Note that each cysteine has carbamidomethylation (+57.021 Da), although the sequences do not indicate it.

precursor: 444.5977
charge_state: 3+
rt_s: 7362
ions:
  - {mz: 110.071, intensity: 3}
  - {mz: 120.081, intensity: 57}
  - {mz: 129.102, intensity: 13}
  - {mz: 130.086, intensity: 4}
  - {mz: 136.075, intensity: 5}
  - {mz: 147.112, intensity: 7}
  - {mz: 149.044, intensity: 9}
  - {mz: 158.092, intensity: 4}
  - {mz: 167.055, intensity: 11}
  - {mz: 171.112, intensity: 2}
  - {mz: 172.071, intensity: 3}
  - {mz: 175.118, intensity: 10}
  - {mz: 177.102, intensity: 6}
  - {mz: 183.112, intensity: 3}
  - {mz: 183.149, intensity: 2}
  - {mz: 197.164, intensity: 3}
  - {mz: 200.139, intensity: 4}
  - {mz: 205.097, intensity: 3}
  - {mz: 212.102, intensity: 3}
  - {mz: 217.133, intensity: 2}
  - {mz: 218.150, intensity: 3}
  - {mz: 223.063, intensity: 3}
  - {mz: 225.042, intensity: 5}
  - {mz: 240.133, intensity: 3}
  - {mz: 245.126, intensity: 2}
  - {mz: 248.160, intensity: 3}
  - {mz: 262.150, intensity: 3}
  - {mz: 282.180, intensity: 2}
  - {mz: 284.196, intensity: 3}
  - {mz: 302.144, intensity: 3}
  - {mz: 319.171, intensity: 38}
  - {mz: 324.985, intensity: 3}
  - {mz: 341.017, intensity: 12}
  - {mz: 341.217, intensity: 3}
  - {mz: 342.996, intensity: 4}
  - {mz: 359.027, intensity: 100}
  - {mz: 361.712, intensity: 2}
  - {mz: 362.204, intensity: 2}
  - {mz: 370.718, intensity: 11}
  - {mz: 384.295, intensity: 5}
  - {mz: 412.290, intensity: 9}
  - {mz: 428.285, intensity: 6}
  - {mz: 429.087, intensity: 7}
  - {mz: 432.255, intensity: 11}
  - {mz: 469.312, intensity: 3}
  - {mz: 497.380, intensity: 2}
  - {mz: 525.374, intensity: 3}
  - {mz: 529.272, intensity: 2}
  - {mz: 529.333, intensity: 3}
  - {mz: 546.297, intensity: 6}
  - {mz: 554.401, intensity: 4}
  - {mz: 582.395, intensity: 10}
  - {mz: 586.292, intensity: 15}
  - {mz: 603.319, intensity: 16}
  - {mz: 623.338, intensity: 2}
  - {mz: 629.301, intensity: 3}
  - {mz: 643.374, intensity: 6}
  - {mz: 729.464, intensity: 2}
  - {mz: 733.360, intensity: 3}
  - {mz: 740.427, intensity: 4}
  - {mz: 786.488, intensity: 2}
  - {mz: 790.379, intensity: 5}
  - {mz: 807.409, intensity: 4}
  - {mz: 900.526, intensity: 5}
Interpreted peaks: y1 175.118 | y2 262.150 | y3 319.171 | y4 432.255 | y5 546.297 | y6 603.319 | y8 807.409 | b4 412.290 | b5 525.374 | b6 582.395 | b7 729.464 | b8 786.488 | b9 900.526 | y1-NH3 158.092 | y2-NH3 245.126 | y3-NH3 302.144 | y5-NH3 529.272 | y6-NH3 586.292 | y7-NH3 733.360 | y8-NH3 790.379 | b3-NH3 282.180 | a4 384.295 | a5 497.380 | a6 554.401 | int LG 171.112 | int GN 172.071 | int GF-CO 177.102 | int GF 205.097 | int LGI 284.196 | int GIIG 341.217 | immonium F 120.081
Peptide call: KLGIIGFGNIGSR
Reliability: firm
Competing matches: -
Mods: none
Theoretical neutral mass: 1330.7721 Da
Error: -0.6 ppm
Share of listed intensity explained: 49%
Bond coverage: 9 of 12
Order not fixed by the main ion series: K1-I4

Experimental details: Proteins were cut into peptides with trypsin.